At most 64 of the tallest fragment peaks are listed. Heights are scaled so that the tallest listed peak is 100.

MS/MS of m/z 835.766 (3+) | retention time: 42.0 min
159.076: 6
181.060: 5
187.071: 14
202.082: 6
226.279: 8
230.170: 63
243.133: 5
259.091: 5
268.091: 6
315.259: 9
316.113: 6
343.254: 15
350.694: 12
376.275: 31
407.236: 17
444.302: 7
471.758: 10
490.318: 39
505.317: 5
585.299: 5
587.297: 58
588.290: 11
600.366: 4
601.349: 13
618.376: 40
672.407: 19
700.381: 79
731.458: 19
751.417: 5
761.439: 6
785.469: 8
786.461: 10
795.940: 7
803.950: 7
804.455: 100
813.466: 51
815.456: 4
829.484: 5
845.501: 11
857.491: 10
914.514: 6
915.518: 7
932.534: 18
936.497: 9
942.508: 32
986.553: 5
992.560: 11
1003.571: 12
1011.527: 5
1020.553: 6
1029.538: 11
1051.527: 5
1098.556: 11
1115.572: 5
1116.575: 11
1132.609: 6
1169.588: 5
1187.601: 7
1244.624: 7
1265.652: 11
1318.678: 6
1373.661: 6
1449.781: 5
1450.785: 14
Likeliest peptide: (tmt)-AGNDLIESSAGEEASNLQNK(tmt), probability 99%
Mods: a TMT 6/10/11-plex tag on the N-terminus and a TMT 6/10/11-plex tag on K20
Calculated monoisotopic mass: 2504.2760 Da
Share of listed intensity explained: 64%
Bonds covered: 16 of 19
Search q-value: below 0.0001
Neutral mass: 2504.276 Da
Residues the ladder does not order: A1-D4
Peak labels: [(376.275, "y1"), (490.318, "y2"), (618.376, "y3"), (731.458, "y4"), (845.501, "y5"), (932.534, "y6"), (1003.571, "y7"), (1132.609, "y8"), (1318.678, "y10"), (587.297, "b4"), (700.381, "b5"), (813.466, "b6"), (942.508, "b7"), (1029.538, "b8"), (1116.575, "b9"), (1187.601, "b10"), (1244.624, "b11"), (1373.661, "b12"), (600.366, "y3-H2O"), (601.349, "y3-NH3"), (986.553, "y7-NH3"), (1011.527, "b8-H2O"), (1098.556, "b9-H2O"), (1169.588, "b10-H2O"), (785.469, "a6"), (914.514, "a7"), (159.076, "int. SA"), (187.071, "int. GE"), (202.082, "int. SN"), (243.133, "int. IE"), (259.091, "int. EE"), (316.113, "int. GEE"), (230.170, "whole tag"), (915.518, "a7 isotope")]

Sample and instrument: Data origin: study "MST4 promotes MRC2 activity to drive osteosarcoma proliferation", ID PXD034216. The sample was prepared from Homo sapiens. Sample details: strain: SaOS-2; material: osteosarcoma cells; tmt mix: MST4 overexpression and empty vector control, three replicates each. Proteins were proteolysed with trypsin. Mass spectrometer Orbitrap Fusion, fragmentation HCD.